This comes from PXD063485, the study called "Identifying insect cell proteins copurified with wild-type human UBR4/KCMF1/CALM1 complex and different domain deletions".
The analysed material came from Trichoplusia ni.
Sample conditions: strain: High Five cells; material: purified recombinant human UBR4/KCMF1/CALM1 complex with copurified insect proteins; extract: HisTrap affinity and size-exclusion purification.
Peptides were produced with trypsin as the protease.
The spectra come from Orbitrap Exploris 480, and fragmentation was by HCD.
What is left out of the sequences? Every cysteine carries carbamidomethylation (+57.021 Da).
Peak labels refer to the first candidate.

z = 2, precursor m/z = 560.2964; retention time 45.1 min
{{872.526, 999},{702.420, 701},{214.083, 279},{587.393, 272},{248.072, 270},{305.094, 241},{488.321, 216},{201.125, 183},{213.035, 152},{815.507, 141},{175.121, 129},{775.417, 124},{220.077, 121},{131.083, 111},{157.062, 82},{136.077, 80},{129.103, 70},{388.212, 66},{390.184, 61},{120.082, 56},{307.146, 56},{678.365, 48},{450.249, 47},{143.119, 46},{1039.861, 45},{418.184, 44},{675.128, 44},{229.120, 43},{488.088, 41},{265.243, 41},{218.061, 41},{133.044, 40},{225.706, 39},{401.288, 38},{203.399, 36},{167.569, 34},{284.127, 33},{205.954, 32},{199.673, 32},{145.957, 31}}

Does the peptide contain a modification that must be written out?
Modifications to report: none.

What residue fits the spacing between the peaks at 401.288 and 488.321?
The difference is 87.033, which corresponds to serine (S), residue mass 87.032.

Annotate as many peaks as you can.
y1 +R	175.12
y3 +IL	401.29
y4 +S	488.32
y5 +V	587.39
y6 +D	702.42
y7 +I	815.51
y8 +G	872.53
b2 +SC	248.07
b3 +G	305.09
b4 +I	418.18
a2	220.08
a4	390.18
internal SI	201.13
internal CG	218.06
internal ID	229.12
immonium C(cam)	133.04

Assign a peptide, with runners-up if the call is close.
SCGIDVSILR
Confidence: very strong, 99%

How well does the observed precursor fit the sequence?
Taking 560.2950 as the calculated m/z, the error equals +2.5 ppm.

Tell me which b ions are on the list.
b2, b3 and b4.